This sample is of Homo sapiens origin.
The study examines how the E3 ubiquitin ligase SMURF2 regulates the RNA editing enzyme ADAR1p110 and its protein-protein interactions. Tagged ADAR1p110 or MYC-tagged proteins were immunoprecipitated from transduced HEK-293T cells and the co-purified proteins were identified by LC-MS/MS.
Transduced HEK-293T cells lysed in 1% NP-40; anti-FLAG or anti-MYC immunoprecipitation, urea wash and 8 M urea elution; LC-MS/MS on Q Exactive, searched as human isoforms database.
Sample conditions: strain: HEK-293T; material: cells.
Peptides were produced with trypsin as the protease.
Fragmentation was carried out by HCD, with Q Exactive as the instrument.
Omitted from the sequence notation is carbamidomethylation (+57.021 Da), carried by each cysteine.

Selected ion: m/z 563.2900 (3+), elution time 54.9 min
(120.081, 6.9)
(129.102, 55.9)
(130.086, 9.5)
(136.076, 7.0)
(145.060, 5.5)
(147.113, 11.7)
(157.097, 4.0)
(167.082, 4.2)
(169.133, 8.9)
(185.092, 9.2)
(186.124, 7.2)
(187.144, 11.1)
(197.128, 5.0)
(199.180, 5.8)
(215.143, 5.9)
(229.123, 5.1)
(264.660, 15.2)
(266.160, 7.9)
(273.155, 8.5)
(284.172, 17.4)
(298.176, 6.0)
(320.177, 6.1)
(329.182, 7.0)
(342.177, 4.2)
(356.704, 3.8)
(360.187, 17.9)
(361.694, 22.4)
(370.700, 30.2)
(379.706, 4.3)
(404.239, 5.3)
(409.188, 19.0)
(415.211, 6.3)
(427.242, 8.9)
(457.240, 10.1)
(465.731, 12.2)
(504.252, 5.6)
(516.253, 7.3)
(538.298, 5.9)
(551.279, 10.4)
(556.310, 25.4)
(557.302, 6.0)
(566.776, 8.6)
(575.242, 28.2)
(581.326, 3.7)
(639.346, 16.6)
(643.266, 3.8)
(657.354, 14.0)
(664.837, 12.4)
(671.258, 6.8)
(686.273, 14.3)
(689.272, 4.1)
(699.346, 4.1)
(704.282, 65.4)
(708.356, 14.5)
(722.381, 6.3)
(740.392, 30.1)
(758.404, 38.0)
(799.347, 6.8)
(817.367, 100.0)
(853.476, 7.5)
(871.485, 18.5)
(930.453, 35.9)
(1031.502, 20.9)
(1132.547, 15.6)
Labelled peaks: [(147.11, "y1+ +K"), (284.17, "y2+ +H"), (415.21, "y3+ +M"), (575.24, "y4+ +C"), (704.28, "y5+ +E"), (817.37, "y6+ +L"), (409.19, "y6++"), (930.45, "y7+ +L"), (465.73, "y7++"), (1031.50, "y8+ +T"), (516.25, "y8++"), (1132.55, "y9+ +T"), (566.78, "y9++"), (664.84, "y11++ +PV"), (708.36, "y12++ +S"), (145.06, "b2+ +SG"), (273.16, "b3+ +K"), (360.19, "b4+ +S"), (457.24, "b5+ +P"), (229.12, "b5++"), (556.31, "b6+ +V"), (657.35, "b7+ +T"), (329.18, "b7++"), (758.40, "b8+ +T"), (379.71, "b8++"), (871.49, "b9+ +L"), (129.10, "y1-H2O+"), (130.09, "y1-NH3+"), (266.16, "y2-H2O+"), (686.27, "y5-H2O+"), (699.35, "y12-H2O++"), (342.18, "b4-H2O+"), (538.30, "b6-H2O+"), (639.35, "b7-H2O+"), (320.18, "b7-H2O++"), (740.39, "b8-H2O+"), (370.70, "b8-H2O++"), (853.48, "b9-H2O+"), (427.24, "b9-H2O++"), (157.10, "int. SP-CO"), (167.08, "int. SP-H2O"), (169.13, "int. PV-CO"), (185.09, "int. SP"), (186.12, "int. GK"), (197.13, "int. PV"), (298.18, "int. PVT")]
Call: SGKSPVTTLLECMHK - 99%
Error: +2.9 ppm
Explained intensity: 85%
Bonds covered: 13 of 14
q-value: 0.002
Measured neutral mass: 1686.848 Da
Cleavage: one end was not made by the enzyme
Residues the ladder does not order: S1-G2